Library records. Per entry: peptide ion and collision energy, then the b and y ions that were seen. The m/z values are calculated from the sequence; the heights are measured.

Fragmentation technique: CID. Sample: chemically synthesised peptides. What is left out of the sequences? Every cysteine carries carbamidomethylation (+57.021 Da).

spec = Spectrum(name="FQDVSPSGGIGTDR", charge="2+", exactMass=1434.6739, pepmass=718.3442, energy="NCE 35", peakList=[(276.134, 160, "b2+"), (391.161, 250, "b3+"), (430.217, 10, "y9++"), (448.215, 160, "y4+"), (473.733, 50, "y10++"), (490.230, 220, "b4+"), (561.299, 40, "y5+"), (577.262, 230, "b5+"), (618.321, 40, "y6+"), (644.810, 20, "y13++"), (674.314, 30, "b6+"), (675.342, 80, "y7+"), (761.346, 40, "b7+"), (762.374, 50, "y8+"), (818.368, 20, "b8+"), (859.427, 999, "y9+"), (875.389, 20, "b9+"), (946.459, 919, "y10+"), (988.473, 120, "b10+"), (1045.495, 140, "b11+"), (1146.543, 20, "b12+"), (1160.554, 420, "y12+"), (1261.570, 30, "b13+")])

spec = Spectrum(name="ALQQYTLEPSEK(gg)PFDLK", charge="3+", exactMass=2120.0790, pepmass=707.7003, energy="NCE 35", peakList=[(260.197, 125, "y2+"), (313.187, 83, "b3+"), (375.224, 21, "y3+"), (431.245, 31, "y6++"), (441.246, 52, "b4+"), (495.766, 10, "y7++"), (539.282, 21, "y8++"), (587.809, 999, "y9++"), (604.309, 104, "b5+"), (619.345, 208, "y5+"), (652.330, 333, "y10++"), (751.878, 21, "b12++"), (759.396, 260, "y12++"), (800.404, 83, "b13++"), (818.441, 94, "b7+"), (840.928, 344, "y13++"), (861.483, 52, "y6+"), (904.957, 323, "y14++"), (931.452, 104, "b15++"), (947.483, 198, "b8+"), (968.986, 811, "y15++"), (987.994, 10, "b16++"), (990.525, 21, "y7+"), (1044.536, 10, "b9+"), (1077.557, 10, "y8+"), (1174.610, 177, "y9+"), (1303.653, 21, "y10+")])

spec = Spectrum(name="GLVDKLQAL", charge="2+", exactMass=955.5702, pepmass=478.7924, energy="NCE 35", peakList=[(171.113, 290, "b2+"), (203.139, 370, "y2+"), (270.181, 240, "b3+"), (313.697, 40, "b6++"), (331.198, 80, "y3+"), (344.205, 10, "y6++"), (377.727, 20, "b7++"), (385.208, 120, "b4+"), (393.740, 649, "y7++"), (413.245, 999, "b8++"), (444.282, 90, "y4+"), (450.282, 360, "y8++"), (513.303, 70, "b5+"), (572.377, 100, "y5+"), (626.387, 150, "b6+"), (687.404, 789, "y6+"), (754.446, 739, "b7+"), (786.472, 839, "y7+"), (825.483, 500, "b8+")])

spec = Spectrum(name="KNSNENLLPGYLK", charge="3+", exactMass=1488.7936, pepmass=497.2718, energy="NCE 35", peakList=[(289.171, 210, "y5++"), (344.156, 30, "b6++"), (345.713, 70, "y6++"), (400.698, 260, "b7++"), (402.255, 30, "y7++"), (444.220, 40, "b4+"), (457.241, 839, "b8++"), (459.276, 30, "y8++"), (480.282, 60, "y4+"), (573.263, 20, "b5+"), (577.334, 999, "y5+"), (615.809, 20, "b11++"), (672.351, 30, "b12++"), (687.306, 50, "b6+"), (690.419, 150, "y6+"), (800.390, 170, "b7+"), (803.503, 20, "y7+"), (913.474, 50, "b8+")])

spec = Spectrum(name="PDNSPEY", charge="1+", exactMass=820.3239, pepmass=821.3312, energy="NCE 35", peakList=[(311.124, 20, "y2+"), (327.130, 150, "b3+"), (408.177, 999, "y3+"), (414.162, 819, "b4+"), (495.209, 220, "y4+"), (511.215, 130, "b5+"), (609.251, 50, "y5+"), (640.257, 659, "b6+"), (724.278, 30, "y6+")])

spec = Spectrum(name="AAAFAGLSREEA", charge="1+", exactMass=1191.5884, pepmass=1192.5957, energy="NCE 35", peakList=[(361.187, 10, "b4+"), (432.224, 20, "b5+"), (489.246, 30, "b6+"), (504.241, 20, "y4+"), (591.273, 40, "y5+"), (602.330, 60, "b7+"), (689.362, 20, "b8+"), (704.357, 20, "y6+"), (761.379, 80, "y7+"), (832.416, 70, "y8+"), (845.463, 270, "b9+"), (974.505, 260, "b10+"), (979.484, 70, "y9+"), (1050.521, 100, "y10+"), (1103.548, 859, "b11+"), (1121.559, 999, "y11+")])

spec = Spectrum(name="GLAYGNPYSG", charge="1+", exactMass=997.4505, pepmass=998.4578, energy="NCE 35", peakList=[(405.213, 80, "b4+"), (423.187, 390, "y4+"), (537.230, 120, "y5+"), (576.278, 260, "b6+"), (594.252, 120, "y6+"), (673.330, 60, "b7+"), (757.315, 609, "y7+"), (828.352, 699, "y8+"), (836.394, 549, "b8+"), (923.426, 999, "b9+")])

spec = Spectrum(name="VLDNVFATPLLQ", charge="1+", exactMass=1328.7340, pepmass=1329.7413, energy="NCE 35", peakList=[(442.230, 30, "b4+"), (470.297, 130, "y4+"), (541.298, 20, "b5+"), (571.345, 140, "y5+"), (642.382, 40, "y6+"), (688.366, 50, "b6+"), (759.404, 50, "b7+"), (789.451, 110, "y7+"), (860.451, 539, "b8+"), (888.519, 20, "y8+"), (957.504, 20, "b9+"), (1070.588, 230, "b10+"), (1117.589, 20, "y10+"), (1183.672, 999, "b11+"), (1230.673, 40, "y11+")])

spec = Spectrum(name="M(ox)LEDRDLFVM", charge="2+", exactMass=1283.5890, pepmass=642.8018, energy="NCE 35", peakList=[(249.127, 100, "y2+"), (390.169, 20, "b3+"), (396.195, 30, "y3+"), (505.196, 40, "b4+"), (512.742, 10, "y8++"), (518.742, 370, "b8++"), (568.276, 999, "b9++"), (569.284, 20, "y9++"), (624.306, 50, "y5+"), (776.324, 20, "b6+"), (889.408, 130, "b7+"), (895.434, 10, "y7+"), (1024.477, 20, "y8+"), (1036.477, 410, "b8+"), (1135.545, 90, "b9+")])

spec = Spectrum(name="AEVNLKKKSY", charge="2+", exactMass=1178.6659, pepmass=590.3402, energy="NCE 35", peakList=[(182.081, 20, "y1+"), (201.087, 110, "b2+"), (269.113, 110, "y2+"), (300.155, 30, "b3+"), (327.203, 20, "y5++"), (397.208, 120, "y3+"), (414.198, 40, "b4+"), (440.766, 110, "y7++"), (456.287, 519, "b8++"), (490.300, 999, "y8++"), (499.803, 300, "b9++"), (525.303, 170, "y4+"), (527.282, 120, "b5+"), (554.822, 90, "y9++"), (653.398, 200, "y5+"), (655.377, 30, "b6+"), (766.482, 100, "y6+"), (783.472, 140, "b7+"), (880.525, 170, "y7+"), (911.567, 120, "b8+"), (979.594, 70, "y8+")])

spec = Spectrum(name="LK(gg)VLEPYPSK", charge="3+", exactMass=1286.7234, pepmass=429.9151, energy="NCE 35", peakList=[(284.694, 80, "b4++"), (296.160, 999, "y5++"), (331.198, 210, "y3+"), (349.216, 859, "b5++"), (356.229, 40, "b2+"), (360.682, 20, "y6++"), (397.742, 80, "b6++"), (417.224, 40, "y7++"), (455.298, 40, "b3+"), (466.758, 20, "y8++"), (479.274, 80, "b7++"), (494.261, 70, "y4+"), (568.382, 90, "b4+"), (571.316, 10, "b9++"), (587.827, 30, "y9++"), (591.314, 699, "y5+"), (697.424, 350, "b5+"), (720.356, 20, "y6+")])

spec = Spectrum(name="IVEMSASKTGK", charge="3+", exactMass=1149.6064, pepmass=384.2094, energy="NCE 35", peakList=[(213.160, 90, "b2+"), (405.213, 30, "y8++"), (469.734, 999, "y9++"), (519.268, 160, "y10++"), (520.309, 110, "y5+"), (678.378, 10, "y7+")])